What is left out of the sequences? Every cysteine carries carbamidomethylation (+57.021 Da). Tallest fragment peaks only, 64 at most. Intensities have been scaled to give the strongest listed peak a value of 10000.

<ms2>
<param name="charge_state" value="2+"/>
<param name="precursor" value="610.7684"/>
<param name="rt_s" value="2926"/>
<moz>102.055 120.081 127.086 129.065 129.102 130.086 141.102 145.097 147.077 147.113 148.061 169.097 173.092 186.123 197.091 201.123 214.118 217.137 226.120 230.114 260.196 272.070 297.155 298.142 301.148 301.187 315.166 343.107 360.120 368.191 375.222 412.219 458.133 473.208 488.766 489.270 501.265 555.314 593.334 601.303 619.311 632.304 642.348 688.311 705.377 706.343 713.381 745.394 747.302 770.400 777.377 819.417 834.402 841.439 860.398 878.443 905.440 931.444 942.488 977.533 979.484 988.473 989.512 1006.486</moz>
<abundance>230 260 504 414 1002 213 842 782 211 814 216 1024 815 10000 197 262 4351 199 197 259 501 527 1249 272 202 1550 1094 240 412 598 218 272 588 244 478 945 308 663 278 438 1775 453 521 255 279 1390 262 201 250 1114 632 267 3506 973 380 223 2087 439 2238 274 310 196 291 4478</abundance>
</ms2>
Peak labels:
147.113: y1 +K
301.187: y3 +PG
501.265: y5 +AE
632.304: y6 +M
745.394: y7 +L
931.444: y9 +AD
129.102: y1-18
130.086: y1-17
186.123: y2-18
412.219: y4-18
272.070: b2-18
343.107: b3-18
458.133: b4-18
102.055: a1
Proposed peptides: {"ECADLMAEPGK": 0.90}
Chemical formula: C49H81N13O19S2
Theoretical neutral mass: 1219.5213 Da
Mass error: +0.8 ppm
Intensity explained: 30%
Precursor neutral mass: 1219.522 Da
Stretches of unproven order: E1-C2, A3-D4, A7-E8, P9-G10
Probably mixed in: NVTAGASPM[+15.9949]DIK/2 at m/z 610.30, with b2 214.118, y2 260.196, b3 315.166, y3 375.222, y5 619.311, y6 706.343, y7 777.377, y8 834.402, y9 905.440, y10 1006.486

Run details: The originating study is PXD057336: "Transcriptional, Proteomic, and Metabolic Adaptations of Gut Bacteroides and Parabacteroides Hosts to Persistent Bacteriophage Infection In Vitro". Digest: trypsin. Which instrument and fragmentation? Orbitrap Exploris 480 and HCD.